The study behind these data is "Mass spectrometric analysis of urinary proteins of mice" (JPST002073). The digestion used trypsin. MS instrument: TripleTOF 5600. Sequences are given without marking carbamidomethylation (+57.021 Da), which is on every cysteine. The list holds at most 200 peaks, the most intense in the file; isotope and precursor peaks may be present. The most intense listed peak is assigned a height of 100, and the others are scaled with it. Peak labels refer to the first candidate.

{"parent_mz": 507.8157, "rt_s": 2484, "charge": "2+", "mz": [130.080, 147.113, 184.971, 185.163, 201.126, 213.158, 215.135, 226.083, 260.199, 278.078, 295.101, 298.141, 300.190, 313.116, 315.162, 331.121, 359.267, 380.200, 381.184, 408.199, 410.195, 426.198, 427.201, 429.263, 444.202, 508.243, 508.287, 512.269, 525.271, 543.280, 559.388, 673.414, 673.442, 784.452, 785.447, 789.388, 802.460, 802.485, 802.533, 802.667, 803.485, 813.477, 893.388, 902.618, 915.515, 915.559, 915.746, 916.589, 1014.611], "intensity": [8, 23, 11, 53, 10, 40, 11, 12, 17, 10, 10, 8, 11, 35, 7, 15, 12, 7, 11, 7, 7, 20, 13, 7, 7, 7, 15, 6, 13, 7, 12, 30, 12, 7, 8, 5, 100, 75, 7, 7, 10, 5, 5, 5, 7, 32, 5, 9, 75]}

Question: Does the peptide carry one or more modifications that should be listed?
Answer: No, nothing to report.

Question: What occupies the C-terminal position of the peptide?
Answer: Lysine, symbol K.

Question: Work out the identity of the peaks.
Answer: y7 = 802.460; a2 = 185.163; b2 = 213.158; y8 = 915.559; y6 = 673.414; y1 = 147.113; y2 = 260.199; b5-H2O = 525.271; y3 = 359.267; y5 = 559.388; internal SL = 201.126; y7-NH3 = 785.447; b5 = 543.280; y7-H2O = 784.452

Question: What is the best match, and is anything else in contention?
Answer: VLENSLVLK
Confidence in the match: secure